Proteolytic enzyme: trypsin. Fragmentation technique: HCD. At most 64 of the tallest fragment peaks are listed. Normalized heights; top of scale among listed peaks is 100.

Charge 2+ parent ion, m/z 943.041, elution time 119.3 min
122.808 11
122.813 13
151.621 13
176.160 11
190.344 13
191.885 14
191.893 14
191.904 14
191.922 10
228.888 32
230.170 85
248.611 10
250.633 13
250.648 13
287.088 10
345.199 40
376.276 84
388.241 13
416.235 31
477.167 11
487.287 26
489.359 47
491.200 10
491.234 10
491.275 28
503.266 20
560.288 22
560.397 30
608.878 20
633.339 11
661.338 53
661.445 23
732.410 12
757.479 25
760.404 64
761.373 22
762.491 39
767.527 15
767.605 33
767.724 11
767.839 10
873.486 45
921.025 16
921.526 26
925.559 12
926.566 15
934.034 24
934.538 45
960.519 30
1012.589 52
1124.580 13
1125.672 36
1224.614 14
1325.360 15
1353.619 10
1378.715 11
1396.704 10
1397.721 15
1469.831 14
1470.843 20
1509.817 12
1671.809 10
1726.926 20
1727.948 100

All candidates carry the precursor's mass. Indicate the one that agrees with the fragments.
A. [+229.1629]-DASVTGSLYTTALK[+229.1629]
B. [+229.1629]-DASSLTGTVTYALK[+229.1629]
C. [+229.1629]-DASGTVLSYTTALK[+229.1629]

C - [+229.1629]-DASGTVLSYTTALK[+229.1629]. Compare the matched b and y ions: 16 for A, 9 for B and 18 for C.

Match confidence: secure
Fragment matches:
230.170	whole tag
345.199	b1
376.276	y1
388.241	a2
416.235	b2
489.359	y2
503.266	b3
560.288	b4
560.397	y3
633.339	a5
661.338	b5
661.445	y4
732.410	a6
760.404	b6
762.491	y5
873.486	b7
925.559	y6
934.034	precursor-H2O 2+
934.538	precursor-H2O 2+ isotope
960.519	b8
1012.589	y7
1125.672	y8
1378.715	b12-H2O
1396.704	b12
1469.831	y12
1470.843	y12 isotope